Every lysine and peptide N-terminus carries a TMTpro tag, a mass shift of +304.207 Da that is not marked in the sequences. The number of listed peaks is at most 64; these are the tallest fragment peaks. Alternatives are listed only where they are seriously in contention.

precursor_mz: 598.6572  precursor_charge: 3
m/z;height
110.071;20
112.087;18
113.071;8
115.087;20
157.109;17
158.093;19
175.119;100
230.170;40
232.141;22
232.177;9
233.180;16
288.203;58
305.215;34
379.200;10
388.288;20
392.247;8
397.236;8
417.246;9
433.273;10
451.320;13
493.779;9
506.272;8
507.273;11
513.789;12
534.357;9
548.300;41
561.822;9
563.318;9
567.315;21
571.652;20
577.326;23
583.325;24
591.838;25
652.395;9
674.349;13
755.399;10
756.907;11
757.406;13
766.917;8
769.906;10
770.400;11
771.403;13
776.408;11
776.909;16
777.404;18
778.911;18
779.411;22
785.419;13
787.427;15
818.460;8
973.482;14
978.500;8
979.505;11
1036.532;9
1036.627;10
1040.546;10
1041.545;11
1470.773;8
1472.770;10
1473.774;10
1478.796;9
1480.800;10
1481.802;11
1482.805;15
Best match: QDLM[Oxidation]RRQEELR, 99%
PTMs: oxidation on M4
Molecular formula: C67[13C]7H129N23[15N]2O24S
Calculated mass: 1792.9539 Da
Explained intensity: 34%
Order taken from the database: L3-M4, Q7-E8
Interpreted peaks: y1 (175.119); y2 (288.203); y3 (417.246); y5 (674.349); y7^2 (493.779); b1 (433.273); b2 (548.300); y1-H2O (157.109); y1-NH3 (158.093); p-CH4SO^3 (577.326); immonium R-NH3 (112.087); whole tag (305.215)

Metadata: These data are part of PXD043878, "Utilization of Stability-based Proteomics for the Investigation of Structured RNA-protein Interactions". The analysed material came from Homo sapiens. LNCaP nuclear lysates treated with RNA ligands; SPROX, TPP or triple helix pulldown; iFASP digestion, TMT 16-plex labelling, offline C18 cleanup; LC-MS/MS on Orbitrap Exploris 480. Sample details: strain: LNCaP; material: nuclear lysate. The digest was prepared with trypsin. Instrument: Orbitrap Exploris 480 (fragmentation by HCD).